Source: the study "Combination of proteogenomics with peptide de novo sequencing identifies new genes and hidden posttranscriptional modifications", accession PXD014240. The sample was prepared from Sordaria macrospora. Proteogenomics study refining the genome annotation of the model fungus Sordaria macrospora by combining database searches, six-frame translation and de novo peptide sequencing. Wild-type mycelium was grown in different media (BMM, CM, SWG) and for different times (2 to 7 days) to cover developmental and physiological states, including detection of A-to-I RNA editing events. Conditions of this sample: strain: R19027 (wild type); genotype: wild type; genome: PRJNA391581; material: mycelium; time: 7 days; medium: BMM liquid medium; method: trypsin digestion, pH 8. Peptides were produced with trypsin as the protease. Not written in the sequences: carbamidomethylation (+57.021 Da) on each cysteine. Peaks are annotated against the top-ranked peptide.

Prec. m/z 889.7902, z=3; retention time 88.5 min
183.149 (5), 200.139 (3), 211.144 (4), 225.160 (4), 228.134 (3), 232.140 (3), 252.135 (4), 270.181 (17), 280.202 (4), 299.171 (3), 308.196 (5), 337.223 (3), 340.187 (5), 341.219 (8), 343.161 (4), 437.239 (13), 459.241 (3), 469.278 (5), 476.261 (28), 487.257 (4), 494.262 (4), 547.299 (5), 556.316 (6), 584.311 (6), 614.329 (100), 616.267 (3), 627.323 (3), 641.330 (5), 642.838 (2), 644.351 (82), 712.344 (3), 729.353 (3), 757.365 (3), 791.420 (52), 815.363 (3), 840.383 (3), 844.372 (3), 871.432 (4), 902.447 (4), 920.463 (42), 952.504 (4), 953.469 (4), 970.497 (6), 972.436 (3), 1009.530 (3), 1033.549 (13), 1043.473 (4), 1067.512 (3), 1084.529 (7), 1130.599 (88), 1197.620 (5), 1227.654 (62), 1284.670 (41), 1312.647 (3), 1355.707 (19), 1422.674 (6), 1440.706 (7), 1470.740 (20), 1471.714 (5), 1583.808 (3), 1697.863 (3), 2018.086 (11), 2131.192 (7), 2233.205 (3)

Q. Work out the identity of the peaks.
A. 183.149 internal-PI-CO, 200.139 internal-NI-CO, 211.144 internal-PI, 228.134 internal-NI, 232.140 y2, 252.135 internal-GPP, 270.181 b3, 299.171 internal-VAQ, 308.196 internal-PPI, 340.187 internal-PIE, 341.219 b4, 343.161 internal-NID, 437.239 internal-PPIE, 459.241 y4-NH3, 469.278 b5, 476.261 y4, 487.257 internal-PIEF, 547.299 y5, 556.316 b6, 584.311 internal-PPIEF, 614.329 y11(2+), 627.323 y6-NH3, 642.838 y12(2+), 644.351 y6, 791.420 y7, 871.432 b10, 902.447 y8-H2O, 920.463 y8, 953.469 b11-NH3, 970.497 b11, 1033.549 y9, 1067.512 b12-NH3, 1084.529 b12, 1130.599 y10, 1197.620 b13, 1227.654 y11, 1284.670 y12, 1312.647 b14, 1355.707 y13, 1440.706 b16, 1470.740 y14, 1583.808 y15, 1697.863 y16

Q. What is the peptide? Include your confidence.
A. GIVAQSSNGGVNIDAGPPIEFPAPFGR (near certain, 99%)